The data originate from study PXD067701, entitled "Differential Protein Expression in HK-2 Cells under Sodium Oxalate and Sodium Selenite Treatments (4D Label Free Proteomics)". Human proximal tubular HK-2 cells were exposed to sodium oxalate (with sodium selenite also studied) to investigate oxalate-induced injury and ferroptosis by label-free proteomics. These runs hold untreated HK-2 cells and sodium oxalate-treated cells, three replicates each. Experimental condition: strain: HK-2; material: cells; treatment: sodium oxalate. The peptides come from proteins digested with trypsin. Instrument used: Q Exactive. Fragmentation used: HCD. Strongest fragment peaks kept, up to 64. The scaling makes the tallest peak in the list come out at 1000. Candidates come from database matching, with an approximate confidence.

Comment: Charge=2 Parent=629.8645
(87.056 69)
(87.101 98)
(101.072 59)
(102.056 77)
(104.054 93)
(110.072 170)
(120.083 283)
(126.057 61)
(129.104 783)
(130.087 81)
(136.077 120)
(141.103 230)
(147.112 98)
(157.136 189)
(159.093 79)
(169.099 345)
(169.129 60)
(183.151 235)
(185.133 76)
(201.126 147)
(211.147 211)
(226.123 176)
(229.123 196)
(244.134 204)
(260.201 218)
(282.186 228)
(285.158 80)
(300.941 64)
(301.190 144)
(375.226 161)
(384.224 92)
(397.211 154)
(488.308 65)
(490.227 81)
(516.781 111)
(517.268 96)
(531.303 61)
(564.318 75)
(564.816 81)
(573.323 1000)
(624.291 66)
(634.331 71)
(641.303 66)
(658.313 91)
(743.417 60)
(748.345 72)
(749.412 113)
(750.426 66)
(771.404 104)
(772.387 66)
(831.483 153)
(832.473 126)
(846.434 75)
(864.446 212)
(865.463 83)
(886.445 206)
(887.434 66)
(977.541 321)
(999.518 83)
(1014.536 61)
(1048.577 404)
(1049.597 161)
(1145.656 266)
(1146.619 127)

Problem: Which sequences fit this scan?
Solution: IPALDNFLDKL
Match probability: 0.99
Alternatives: none in contention

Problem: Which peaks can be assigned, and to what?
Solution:
ion	m/z
y10++	573.32
y9	1048.58
y8	977.54
imm(F)	120.08
a2	183.15
b3	282.19
y2	260.20
y7	864.45
b2	211.15
y3	375.23
internal-PALD	397.21
y6	749.41
b7	771.40
b9	999.52
y10-NH3++	564.82
y7-H2O	846.43
b10++	564.32
imm(N)	87.06
y4	488.31
a7	743.42